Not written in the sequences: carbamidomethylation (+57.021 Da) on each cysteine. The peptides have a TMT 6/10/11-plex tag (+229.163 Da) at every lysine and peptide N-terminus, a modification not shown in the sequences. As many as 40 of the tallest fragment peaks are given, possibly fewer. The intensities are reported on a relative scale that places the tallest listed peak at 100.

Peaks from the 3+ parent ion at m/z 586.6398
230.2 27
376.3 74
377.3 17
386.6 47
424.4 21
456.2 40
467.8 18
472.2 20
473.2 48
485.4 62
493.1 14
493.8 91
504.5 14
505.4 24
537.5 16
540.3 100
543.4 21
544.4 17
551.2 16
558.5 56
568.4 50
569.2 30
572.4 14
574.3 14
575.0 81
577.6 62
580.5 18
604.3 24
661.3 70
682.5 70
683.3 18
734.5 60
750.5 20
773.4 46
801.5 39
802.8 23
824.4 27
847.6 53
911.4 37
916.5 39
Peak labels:
424.4: b5++
456.2: y7++
467.8: b6++
540.3: b7-H2O++
604.3: y4+
661.3: y5+
734.5: b4+
824.4: y6+
847.6: b5+
911.4: y7+
Plausible peptides:
- YLDLISYGQDWR (confidence 98%)
Modifications: only the fixed ones
Formula: C79[13C]4H121N18[15N]O23
Precursor mass error: -0.7 ppm
Matched intensity: 29%
Species: Homo sapiens
Specificity: one end was not made by the enzyme
Residues whose order the peaks leave open: Y1-L4, Q9-R12

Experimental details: The specimen is from Homo sapiens. The sample: fraction: 18. Digest: trypsin. For these measurements the instrument was Orbitrap Fusion Lumos and fragmentation was done by CID. Expect fragment mass errors of up to 0.5 m/z.